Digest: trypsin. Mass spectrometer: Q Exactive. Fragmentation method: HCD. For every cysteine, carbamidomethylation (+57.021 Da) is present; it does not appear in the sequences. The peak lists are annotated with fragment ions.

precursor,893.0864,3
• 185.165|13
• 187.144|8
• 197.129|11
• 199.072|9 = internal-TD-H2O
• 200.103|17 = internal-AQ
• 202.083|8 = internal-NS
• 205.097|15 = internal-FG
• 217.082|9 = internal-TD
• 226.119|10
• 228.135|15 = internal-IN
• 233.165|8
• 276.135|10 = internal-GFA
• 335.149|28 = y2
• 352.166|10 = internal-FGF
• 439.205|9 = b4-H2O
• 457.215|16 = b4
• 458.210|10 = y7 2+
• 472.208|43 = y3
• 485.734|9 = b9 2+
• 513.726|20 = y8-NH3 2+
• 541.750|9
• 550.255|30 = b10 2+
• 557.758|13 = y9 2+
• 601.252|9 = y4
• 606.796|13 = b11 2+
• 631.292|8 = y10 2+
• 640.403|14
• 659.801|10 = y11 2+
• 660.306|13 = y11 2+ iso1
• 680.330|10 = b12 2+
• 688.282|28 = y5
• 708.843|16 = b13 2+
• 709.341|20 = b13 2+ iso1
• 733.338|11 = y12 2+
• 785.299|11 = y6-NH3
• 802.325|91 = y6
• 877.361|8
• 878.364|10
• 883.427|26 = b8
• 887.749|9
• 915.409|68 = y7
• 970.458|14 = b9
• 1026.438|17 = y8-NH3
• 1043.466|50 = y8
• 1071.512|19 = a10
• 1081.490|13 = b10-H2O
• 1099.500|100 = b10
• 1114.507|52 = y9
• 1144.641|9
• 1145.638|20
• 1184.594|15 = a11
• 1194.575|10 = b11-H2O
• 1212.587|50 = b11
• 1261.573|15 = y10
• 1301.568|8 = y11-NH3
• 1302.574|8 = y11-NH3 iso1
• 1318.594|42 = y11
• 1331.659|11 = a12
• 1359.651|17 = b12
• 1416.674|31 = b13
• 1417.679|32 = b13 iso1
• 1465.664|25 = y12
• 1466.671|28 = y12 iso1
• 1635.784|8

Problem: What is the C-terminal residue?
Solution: Residue: arginine (R).

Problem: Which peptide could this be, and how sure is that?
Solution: ENGRPLTDSEIFGFAQINSEHCR - 99%

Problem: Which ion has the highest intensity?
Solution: Ion b10 is the peak at m/z 1099.500: the first 10 residues (ENGRPLTDSE), charge 1+.

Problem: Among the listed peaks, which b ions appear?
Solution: b4, b8, b9, b10, b11, b12 and b13.